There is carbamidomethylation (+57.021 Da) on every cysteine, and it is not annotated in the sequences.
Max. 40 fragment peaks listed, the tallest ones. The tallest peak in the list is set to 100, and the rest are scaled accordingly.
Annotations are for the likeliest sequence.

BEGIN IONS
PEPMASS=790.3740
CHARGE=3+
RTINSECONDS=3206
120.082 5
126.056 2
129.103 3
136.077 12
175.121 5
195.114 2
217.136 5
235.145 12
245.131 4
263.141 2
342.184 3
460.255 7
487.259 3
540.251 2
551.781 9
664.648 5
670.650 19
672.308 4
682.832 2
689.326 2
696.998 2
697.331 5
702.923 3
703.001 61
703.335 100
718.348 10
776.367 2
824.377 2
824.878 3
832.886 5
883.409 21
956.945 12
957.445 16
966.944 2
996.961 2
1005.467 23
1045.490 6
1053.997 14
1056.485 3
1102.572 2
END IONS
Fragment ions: 120.082 is immonium F, 136.077 is immonium Y, 175.121 is y(1), 235.145 is a(2), 245.131 is b(2)-H2O, 263.141 is b(2), 342.184 is b(3)-H2O, 460.255 is y(4), 487.259 is y(8)^2, 551.781 is y(9)^2, 670.650 is y(17)^3, 672.308 is internal PPFTND, 682.832 is y(11)^2, 703.001 is y(18)^3, 703.335 is y(18)^3 13C, 718.348 is y(12)^2, 824.377 is y(14)-NH3^2, 824.878 is y(14)-NH3^2 13C, 832.886 is y(14)^2, 883.409 is y(15)^2, 956.945 is y(16)^2, 957.445 is y(16)^2 13C, 996.961 is y(17)-NH3^2, 1005.467 is b(9), 1045.490 is y(18)-NH3^2, 1053.997 is y(18)^2
Putative IDs:
1. YVPPFTNDAFDELERDGVER 99%
Modified residues: none; Molecular formula: C105H153N27O36; Calculated mass: 2368.0972 Da; Bonds covered: 11 of 19; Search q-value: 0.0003; Protein: Ferrochelatase (LOC113508950, A0A7E5X5E8); Neutral mass: 2368.100 Da

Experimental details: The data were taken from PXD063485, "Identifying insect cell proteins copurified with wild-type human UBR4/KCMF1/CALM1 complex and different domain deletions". Source organism: Trichoplusia ni. Human UBR4/KCMF1/CALM1 E4 ubiquitin ligase complexes (wild type and deletions of the KCMF1 ZZ-DZB domain, the UBR4 BS2 domain or the UBR4 UBL domain) were purified from insect cells. LC-MS identified insect proteins that copurify with the complexes, looking for proteins lost on domain deletion. Digests with three proteases were used to map the native N-termini of the copurified proteins. Each run is a combined search result covering several complex variants. Complexes overexpressed in High Five cells, purified by HisTrap and size-exclusion chromatography; in-solution urea denaturation, DTT/IAA, digestion with trypsin, LysC or AspN (semi-specific N-terminal search); Orbitrap Exploris 480. Experimental condition: strain: High Five cells; material: purified recombinant human UBR4/KCMF1/CALM1 complex with copurified insect proteins; extract: HisTrap affinity and size-exclusion purification. The proteins underwent trypsin digestion. Fragmentation by HCD; spectra measured on Orbitrap Exploris 480.